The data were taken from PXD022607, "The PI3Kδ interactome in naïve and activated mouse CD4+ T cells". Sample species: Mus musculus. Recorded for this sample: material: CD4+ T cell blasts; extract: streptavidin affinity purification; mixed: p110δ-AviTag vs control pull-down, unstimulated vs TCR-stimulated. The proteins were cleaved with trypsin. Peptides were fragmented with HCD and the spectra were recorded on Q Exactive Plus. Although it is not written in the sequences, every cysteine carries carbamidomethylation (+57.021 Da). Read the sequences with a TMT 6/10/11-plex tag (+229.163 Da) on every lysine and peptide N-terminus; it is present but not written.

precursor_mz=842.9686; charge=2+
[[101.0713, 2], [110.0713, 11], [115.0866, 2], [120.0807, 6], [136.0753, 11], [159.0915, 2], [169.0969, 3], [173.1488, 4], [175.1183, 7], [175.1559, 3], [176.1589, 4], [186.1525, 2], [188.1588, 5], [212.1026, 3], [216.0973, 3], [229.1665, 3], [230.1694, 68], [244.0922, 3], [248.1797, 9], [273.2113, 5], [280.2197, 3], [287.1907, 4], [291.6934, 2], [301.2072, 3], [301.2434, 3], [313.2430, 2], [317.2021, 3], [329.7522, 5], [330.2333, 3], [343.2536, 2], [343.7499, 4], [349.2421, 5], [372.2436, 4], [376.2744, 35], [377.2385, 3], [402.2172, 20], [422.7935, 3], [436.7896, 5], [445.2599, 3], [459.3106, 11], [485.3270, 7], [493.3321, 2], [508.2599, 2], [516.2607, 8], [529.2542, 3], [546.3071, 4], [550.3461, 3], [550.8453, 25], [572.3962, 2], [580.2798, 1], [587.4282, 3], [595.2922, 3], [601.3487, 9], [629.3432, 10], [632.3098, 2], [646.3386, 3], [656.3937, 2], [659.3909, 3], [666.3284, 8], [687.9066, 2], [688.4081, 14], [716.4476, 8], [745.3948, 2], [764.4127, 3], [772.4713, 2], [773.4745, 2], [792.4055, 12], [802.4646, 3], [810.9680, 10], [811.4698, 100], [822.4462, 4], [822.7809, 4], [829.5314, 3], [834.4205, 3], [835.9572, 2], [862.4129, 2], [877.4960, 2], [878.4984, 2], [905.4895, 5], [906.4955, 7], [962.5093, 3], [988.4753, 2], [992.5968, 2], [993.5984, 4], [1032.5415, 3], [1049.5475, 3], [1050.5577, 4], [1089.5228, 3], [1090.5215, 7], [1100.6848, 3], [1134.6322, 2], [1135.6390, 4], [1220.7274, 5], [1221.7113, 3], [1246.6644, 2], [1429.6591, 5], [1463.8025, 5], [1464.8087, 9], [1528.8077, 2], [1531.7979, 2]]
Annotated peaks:
230.1694 tag ion
376.2744 y1
402.2172 b2
792.4055 b6
136.0753 immonium Y
459.3106 y2-64
629.3432 b5
810.9680 precursor-64^2
601.3487 a5
716.4476 y5-64
516.2607 b4
905.4895 b7
287.1907 b1
1050.5577 b9+i
764.4127 a6
1049.5475 b9
962.5093 b8
829.5314 y6-64
992.5968 y7-64
877.4960 a7
572.3962 y3-64
Plausible peptides:
#1 GDGGIYIGSIM(ox)K: 0.99
Mods: oxidation on M11
Chemical formula: C69[13C]8H127N15[15N]2O22S
Theoretical neutral mass: 1683.9271 Da
Share of listed intensity explained: 36%
Bonds covered: 9 of 11
Precursor neutral mass: 1683.923 Da
Order not shown by the fragments: I10-M11